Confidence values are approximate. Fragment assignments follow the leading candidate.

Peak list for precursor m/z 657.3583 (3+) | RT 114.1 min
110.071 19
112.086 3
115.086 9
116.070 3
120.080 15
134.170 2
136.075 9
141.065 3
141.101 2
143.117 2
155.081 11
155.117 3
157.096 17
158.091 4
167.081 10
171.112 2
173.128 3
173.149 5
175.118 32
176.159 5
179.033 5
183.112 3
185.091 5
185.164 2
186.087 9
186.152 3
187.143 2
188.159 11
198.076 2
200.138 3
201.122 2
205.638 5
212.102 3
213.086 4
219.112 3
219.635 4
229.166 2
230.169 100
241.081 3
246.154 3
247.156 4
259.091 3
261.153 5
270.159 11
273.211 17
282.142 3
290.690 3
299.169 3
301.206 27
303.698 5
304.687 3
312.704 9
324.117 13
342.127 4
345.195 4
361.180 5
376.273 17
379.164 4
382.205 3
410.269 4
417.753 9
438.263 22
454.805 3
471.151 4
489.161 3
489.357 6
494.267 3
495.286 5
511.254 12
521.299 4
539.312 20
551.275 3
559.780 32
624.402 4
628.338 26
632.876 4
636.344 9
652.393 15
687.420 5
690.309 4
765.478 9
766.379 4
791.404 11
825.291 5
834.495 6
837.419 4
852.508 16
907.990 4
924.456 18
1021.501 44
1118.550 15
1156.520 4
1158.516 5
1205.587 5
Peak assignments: imm(H) at 110.071, imm(R-NH3) at 112.086, imm(F) at 120.080, int SP-CO at 157.096, y1-NH3 at 158.091, int SP-H2O at 167.081, int LS-CO at 173.128, y1 at 175.118, int LS-H2O at 183.112, int SP at 185.091, int NA at 186.087, int LS at 201.122, int FA at 219.112, b2^2 at 219.635, cleaved tag at 230.169, y2 at 246.154, b3-H2O^2 at 261.153, b3^2 at 270.159, a1 at 273.211, int SPP at 282.142, b1 at 301.206, a2 at 410.269, b6-H2O^2 at 417.753, b2 at 438.263, y4 at 494.267, y10^2 at 511.254, b3-H2O at 521.299, b3 at 539.312, y11^2 at 559.780, a4 at 624.402, b4 at 652.393, b5 at 765.478, y7 at 766.379, b6-H2O at 834.495, y8 at 837.419, b6 at 852.508, y9 at 924.456, y10 at 1021.501, y11 at 1118.550, y12 at 1205.587
Top candidate: (+229.16)-AHTLLSPPSASNATFAR - secure
PTMs: a TMT 6/10/11-plex tag on the N-terminus; Calculated monoisotopic mass: 1969.0584 Da; Explained intensity: 66%; Backbone bonds with an ion: 13 of 16; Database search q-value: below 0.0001; Protein match: DNA polymerase delta subunit 2 (Pold2, Q6AXY4); Location: 10-26; Protein's organism: Rattus norvegicus; Neutral mass: 1969.053 Da

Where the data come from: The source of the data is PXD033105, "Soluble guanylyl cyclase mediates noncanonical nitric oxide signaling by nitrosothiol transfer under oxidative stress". The study covers Mus musculus and Rattus norvegicus. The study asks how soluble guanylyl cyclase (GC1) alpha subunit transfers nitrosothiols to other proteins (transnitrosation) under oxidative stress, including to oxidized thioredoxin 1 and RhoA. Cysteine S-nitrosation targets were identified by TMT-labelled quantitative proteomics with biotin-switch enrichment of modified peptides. Proteins were digested with trypsin. What were the spectra measured on? Q Exactive HF.